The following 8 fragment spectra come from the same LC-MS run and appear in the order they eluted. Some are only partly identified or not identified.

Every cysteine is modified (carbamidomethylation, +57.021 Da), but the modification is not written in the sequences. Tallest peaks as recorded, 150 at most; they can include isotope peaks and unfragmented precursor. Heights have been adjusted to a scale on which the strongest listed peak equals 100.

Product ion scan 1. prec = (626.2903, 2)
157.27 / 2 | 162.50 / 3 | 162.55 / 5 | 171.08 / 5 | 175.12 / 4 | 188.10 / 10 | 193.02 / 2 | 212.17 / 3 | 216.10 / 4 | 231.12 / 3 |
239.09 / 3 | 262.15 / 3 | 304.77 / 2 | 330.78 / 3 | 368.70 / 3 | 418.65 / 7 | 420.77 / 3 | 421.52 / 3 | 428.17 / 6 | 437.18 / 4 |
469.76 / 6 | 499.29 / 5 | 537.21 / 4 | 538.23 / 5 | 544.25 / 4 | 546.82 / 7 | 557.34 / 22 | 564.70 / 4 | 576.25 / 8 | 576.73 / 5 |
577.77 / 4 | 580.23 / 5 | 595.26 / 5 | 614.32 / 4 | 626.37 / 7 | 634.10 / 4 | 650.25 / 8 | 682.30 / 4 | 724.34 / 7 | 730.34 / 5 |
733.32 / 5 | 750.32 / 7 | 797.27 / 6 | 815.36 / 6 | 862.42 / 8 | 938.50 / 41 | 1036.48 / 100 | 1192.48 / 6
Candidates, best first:
  NTPSQS[Phospho]PVVSR 98%
Mods: phosphorylation on S6 | Chemical formula: C48H83N16O21P | Monoisotopic mass: 1250.5656 Da | Precursor mass error: +0.3 ppm
Peak labels: 175.12 y1, 262.15 y2, 557.34 y5, 724.34 y6, 1036.48 y9, 216.10 b2, 938.50 y9-H3PO4, 469.76 y9-H3PO4 2+, 188.10 a2

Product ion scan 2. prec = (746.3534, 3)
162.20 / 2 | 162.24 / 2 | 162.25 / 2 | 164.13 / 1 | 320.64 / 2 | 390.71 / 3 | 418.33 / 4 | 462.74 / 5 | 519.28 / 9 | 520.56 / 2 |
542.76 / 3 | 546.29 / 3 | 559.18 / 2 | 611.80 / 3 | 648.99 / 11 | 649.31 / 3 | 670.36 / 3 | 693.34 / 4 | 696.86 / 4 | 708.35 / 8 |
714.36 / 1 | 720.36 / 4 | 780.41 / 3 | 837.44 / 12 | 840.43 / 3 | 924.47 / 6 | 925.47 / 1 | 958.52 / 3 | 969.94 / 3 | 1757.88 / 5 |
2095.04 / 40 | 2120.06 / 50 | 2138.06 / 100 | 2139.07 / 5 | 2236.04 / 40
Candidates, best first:
  RAVSQQTS[Phospho]FDLSGPHNLSGR 55%
  RAVSQQT[Phospho]SFDLSGPHNLSGR 30%
  something else 15%
Peak labels, taking the likeliest candidate: 546.29 y5, 780.41 y7, 390.71 y7 2+, 837.44 y8, 924.47 y9, 462.74 y9 2+, 519.28 y10 2+, 670.36 b6, 840.43 b8-H3PO4, 925.47 y9 isotope

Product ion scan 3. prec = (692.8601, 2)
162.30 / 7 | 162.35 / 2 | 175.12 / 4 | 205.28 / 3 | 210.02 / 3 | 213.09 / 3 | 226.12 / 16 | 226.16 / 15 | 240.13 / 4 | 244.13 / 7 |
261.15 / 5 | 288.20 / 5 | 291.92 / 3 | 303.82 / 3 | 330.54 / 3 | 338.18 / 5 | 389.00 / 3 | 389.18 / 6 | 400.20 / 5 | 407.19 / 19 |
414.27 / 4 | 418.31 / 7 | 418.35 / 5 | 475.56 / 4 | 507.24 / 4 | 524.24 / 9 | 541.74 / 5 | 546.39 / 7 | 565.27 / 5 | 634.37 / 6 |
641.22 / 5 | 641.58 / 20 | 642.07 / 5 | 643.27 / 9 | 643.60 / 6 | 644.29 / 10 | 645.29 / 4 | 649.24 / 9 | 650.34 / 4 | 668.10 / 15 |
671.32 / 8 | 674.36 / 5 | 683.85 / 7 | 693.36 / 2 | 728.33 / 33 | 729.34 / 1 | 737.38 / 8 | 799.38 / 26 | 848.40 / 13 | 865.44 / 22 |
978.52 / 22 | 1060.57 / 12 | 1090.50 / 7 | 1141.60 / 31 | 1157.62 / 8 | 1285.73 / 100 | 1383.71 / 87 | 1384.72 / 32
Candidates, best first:
  DKYIQSFELNK 99%
Mods: none | Chemical formula: C63H97N15O20 | Monoisotopic mass: 1383.7034 Da | Precursor mass error: +1.6 ppm
Peak labels: 261.15 y2, 737.38 y6, 865.44 y7, 978.52 y8, 1141.60 y9, 244.13 b2, 407.19 b3, 226.12 b2-H2O, 389.18 b3-H2O, 683.85 prec-H2O 2+, 1384.72 prec

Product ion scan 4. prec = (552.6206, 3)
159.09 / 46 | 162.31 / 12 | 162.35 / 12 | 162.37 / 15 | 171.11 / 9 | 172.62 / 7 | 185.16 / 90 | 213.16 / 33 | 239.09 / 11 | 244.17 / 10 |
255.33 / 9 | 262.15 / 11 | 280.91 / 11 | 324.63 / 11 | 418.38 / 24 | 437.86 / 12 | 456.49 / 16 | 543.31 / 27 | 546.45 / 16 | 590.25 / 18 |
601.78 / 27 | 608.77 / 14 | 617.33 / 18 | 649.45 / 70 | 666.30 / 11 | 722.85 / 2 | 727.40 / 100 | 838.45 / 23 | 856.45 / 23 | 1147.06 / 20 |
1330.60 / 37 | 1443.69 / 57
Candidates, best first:
  LVIGACWEPEEKPK 90%
Mods: only the fixed ones | Chemical formula: C75H118N18O22S | Monoisotopic mass: 1654.8389 Da | Precursor mass error: +0.7 ppm
Peak labels: 244.17 y2, 727.40 y6, 856.45 y7, 601.78 y9 2+, 1443.69 y12, 213.16 b2, 185.16 a2, 171.11 int(IG), 159.09 Imm-W

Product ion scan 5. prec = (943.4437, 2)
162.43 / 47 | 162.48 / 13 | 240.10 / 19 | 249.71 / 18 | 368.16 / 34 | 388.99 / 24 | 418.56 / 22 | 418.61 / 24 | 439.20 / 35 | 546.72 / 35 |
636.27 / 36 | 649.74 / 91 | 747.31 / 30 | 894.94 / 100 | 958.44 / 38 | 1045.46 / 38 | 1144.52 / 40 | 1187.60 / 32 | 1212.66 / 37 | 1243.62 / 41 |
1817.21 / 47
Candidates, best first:
  EQQAWVVSPPQPS[Phospho]PQK 90%
Mods: phosphorylation on S13 | Chemical formula: C81H125N22O28P | Monoisotopic mass: 1884.8771 Da | Precursor mass error: -2.3 ppm
Peak labels: 636.27 y5, 958.44 y8, 1045.46 y9, 1144.52 y10, 1243.62 y11, 747.31 y6-NH3, 240.10 b2-H2O, 368.16 b3-H2O, 439.20 b4-H2O

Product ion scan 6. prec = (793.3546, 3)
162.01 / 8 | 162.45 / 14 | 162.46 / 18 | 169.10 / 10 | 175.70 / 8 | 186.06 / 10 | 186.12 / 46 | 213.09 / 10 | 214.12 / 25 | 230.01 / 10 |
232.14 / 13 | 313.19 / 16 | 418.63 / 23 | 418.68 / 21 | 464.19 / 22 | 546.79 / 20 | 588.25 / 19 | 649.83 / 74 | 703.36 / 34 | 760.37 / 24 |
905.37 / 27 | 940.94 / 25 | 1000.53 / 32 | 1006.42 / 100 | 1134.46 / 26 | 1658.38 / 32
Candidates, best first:
  NVVQMTAEELEQTNDDNSQGR 90%
Mods: none | Chemical formula: C93H152N30O41S | Monoisotopic mass: 2377.0452 Da | Precursor mass error: -1.4 ppm
Peak labels: 232.14 y2, 905.37 y8, 1006.42 y9, 1134.46 y10, 214.12 b2, 313.19 b3, 186.12 a2

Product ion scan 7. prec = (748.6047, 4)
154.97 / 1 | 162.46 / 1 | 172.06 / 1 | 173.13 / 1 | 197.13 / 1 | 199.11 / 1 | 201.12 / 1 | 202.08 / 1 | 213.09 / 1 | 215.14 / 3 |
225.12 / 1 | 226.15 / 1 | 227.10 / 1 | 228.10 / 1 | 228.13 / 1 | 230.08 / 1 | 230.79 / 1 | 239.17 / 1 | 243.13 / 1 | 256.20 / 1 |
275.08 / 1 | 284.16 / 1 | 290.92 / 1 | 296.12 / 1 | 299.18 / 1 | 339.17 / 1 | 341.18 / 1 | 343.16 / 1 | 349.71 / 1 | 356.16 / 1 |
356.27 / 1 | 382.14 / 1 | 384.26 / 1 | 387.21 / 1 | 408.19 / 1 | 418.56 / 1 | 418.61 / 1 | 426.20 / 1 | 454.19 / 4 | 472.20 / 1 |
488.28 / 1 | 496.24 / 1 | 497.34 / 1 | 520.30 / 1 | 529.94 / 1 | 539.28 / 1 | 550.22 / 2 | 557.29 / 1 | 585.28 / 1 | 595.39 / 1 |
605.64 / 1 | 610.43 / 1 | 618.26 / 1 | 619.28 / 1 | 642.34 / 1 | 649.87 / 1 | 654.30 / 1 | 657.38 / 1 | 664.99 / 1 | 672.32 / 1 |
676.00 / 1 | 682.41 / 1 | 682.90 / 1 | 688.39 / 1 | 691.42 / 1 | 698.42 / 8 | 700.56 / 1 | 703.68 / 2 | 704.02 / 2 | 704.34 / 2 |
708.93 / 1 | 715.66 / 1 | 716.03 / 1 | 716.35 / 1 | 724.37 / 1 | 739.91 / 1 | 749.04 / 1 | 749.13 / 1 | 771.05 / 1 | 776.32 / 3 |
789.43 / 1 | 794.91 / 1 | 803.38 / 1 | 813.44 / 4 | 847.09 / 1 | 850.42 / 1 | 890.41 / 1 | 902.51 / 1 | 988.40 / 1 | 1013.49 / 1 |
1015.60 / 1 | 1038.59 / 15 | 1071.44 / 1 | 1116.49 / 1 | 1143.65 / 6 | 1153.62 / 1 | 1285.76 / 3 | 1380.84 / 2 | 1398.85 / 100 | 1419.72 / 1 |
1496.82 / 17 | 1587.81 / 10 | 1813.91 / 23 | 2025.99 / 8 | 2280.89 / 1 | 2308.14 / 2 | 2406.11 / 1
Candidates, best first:
  ELNDISLT[Phospho]PDPEPAHEDPKDPIAIER 50%
  ELNDIS[Phospho]LTPDPEPAHEDPKDPIAIER 40%
Peak labels, taking the likeliest candidate: 488.28 y4, 698.42 y6, 349.71 y6 2+, 813.44 y7, 1038.59 y9, 1153.62 y10, 1419.72 y12, 1587.81 y14, 529.94 y14 3+, 1813.91 y16, 2025.99 y18, 1013.49 y18 2+, 676.00 y18 3+, 243.13 b2, 472.20 b4, 585.28 b5, 672.32 b6, 850.42 y15-NH3 2+, 225.12 b2-H2O, 339.17 b3-H2O, 454.19 b4-H2O, 654.30 b6-H2O, 215.14 a2, 557.29 a5, 341.18 int(DPK), 343.16 int(LND), 382.14 int(SLT[Phospho]), 550.22 int(PAHED)

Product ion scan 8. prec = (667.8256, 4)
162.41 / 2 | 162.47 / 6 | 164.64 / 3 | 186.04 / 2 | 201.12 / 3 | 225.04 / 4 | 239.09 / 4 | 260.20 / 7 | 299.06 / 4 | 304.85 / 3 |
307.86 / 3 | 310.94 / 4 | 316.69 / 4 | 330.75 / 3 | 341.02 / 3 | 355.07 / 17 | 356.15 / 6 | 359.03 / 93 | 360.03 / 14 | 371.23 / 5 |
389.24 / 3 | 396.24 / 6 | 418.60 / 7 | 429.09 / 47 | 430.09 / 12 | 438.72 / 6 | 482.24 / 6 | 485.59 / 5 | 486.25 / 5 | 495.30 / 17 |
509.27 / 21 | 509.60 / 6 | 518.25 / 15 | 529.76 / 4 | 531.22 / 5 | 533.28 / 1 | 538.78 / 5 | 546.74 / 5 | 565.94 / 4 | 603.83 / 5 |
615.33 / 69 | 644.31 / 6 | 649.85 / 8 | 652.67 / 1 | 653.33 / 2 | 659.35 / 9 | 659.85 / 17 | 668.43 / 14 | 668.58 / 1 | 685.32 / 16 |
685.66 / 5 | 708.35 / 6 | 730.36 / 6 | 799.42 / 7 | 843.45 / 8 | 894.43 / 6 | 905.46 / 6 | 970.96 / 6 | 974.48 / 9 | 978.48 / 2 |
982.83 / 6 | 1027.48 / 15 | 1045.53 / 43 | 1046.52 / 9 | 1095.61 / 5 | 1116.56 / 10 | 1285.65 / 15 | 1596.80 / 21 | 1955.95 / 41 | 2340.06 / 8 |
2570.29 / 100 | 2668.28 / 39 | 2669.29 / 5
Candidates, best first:
  RAVS[Phospho]VHEDSLLQHAAMLDPEELK 99%
Mods: phosphorylation on S4 | Chemical formula: C111H183N32O40PS | Monoisotopic mass: 2667.2728 Da | Precursor mass error: +0.2 ppm
Peak labels: 260.20 y2, 389.24 y3, 615.33 y5, 730.36 y6, 843.45 y7, 974.48 y8, 1045.53 y9, 1116.56 y10, 905.46 y16 2+, 531.22 b9 2+, 644.31 b11 2+, 708.35 b12 2+, 518.25 b13 3+, 1027.48 b18 2+, 685.32 b18 3+, 371.23 y3-H2O, 396.24 b4-H3PO4, 239.09 b4-NH3 2+, 495.30 b5-H3PO4, 316.69 b6-H3PO4 2+, 438.72 b8-H3PO4 2+, 482.24 b9-H3PO4 2+, 538.78 b10-H3PO4 2+, 659.35 b12-H3PO4 2+, 1596.80 b15-H3PO4, 1955.95 b18-H3PO4, 978.48 b18-H3PO4 2+, 2668.28 prec, 201.12 int(SL), 356.15 int(PEE), 685.66 b18 3+ isotope, 2669.29 prec isotope

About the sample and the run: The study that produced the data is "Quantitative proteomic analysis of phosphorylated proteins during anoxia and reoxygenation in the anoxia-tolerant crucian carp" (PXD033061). The sample under study is from Carassius carassius. Recorded for this sample: material: brain; extract: phosphopeptides (TiO2 enrichment). The enzyme used for digestion was trypsin. MS/MS acquired on Q Exactive.